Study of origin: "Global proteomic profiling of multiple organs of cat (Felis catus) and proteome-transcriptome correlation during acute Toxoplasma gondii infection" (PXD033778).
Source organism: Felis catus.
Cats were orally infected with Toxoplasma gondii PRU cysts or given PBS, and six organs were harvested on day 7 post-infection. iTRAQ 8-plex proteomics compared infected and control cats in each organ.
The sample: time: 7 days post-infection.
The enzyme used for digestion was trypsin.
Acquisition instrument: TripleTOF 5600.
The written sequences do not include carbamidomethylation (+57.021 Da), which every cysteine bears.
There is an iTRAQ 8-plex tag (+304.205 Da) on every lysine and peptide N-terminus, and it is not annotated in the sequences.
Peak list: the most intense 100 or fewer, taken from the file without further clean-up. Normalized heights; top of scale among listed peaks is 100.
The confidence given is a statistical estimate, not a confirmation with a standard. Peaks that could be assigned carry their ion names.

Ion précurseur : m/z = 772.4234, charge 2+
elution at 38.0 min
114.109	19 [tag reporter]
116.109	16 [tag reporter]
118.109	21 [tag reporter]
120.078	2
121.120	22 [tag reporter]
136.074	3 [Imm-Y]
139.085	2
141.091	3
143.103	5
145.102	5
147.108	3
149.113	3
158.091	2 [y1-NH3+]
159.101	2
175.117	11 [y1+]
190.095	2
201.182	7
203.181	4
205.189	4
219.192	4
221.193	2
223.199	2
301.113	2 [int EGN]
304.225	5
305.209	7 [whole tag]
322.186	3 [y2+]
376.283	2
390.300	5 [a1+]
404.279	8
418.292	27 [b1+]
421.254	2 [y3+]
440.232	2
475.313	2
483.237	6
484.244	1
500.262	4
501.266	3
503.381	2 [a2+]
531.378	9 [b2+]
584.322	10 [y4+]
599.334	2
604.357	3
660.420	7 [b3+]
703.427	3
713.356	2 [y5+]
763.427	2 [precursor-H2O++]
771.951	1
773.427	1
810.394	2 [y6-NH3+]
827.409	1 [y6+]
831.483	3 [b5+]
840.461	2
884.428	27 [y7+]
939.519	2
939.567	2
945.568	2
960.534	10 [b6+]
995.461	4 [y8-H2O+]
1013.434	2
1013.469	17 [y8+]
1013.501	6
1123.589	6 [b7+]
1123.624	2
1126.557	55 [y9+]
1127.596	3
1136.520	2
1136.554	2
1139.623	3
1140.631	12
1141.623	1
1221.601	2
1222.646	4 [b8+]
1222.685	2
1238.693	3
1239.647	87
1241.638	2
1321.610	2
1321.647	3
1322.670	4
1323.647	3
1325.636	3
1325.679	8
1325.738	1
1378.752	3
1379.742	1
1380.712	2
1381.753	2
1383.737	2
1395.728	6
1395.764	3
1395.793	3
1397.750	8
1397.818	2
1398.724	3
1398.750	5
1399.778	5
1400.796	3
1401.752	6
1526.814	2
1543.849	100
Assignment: LLEGNEYVFR
Match confidence: about even, 50%
Close rivals: LIEGNEYVFR [about even, 50%]
Leucine and isoleucine cannot be told apart here.
Neutral mass: 1542.832 Da